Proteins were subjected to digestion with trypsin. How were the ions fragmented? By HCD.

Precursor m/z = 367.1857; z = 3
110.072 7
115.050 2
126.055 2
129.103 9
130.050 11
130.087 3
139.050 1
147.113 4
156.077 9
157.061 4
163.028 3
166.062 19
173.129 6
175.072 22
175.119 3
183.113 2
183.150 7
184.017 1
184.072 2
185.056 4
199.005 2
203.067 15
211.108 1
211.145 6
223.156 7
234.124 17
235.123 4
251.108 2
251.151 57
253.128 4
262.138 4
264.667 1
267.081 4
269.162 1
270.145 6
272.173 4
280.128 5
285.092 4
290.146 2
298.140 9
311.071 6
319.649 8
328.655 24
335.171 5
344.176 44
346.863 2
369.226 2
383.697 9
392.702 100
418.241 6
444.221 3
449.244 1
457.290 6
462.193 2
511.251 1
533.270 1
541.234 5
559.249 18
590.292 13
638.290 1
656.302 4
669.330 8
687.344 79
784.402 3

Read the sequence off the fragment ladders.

The 3+ precursor ion, m/z 367.1857, has neutral mass 1098.535 Da.

From a start of water plus a proton (19.018), the y ions read from the C-terminal end:
y1 147.113: +128.095 = K
y2 262.138: +115.025 = D
y3 418.241: +156.103 = R
y4 533.270: +115.029 = D
y5 590.292: +57.022 = G
y6 687.344: +97.052 = P
y7 784.402: +97.058 = P
The whole peptide (MH+) lies 315.14 above the last y ion, matching perhaps E + W (order unknown)

What the steps support is <gap 315.14>PPGDRDK; they leave the rest open.

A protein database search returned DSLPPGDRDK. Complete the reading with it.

The gap of 315.14 is DSL, calculated 315.143.
The whole peptide comes to 1098.531 Da, against 1098.535 measured.

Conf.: 99%
Fragment annotation: y1-H2O = 129.103, y1-NH3 = 130.087, y1 = 147.113, a2 = 175.072, int. LP-CO = 183.150, b2-H2O = 185.056, b2 = 203.067, int. LP = 211.145, y2 = 262.138, b3-H2O = 298.140, y6-H2O^2+ = 335.171, y6^2+ = 344.176, y7-H2O^2+ = 383.697, y7^2+ = 392.702, y3 = 418.241, y8^2+ = 449.244, y4 = 533.270, int. PGDRD = 541.234, y5 = 590.292, int. PPGDRD = 638.290, y6-H2O = 669.330, y6 = 687.344, y7 = 784.402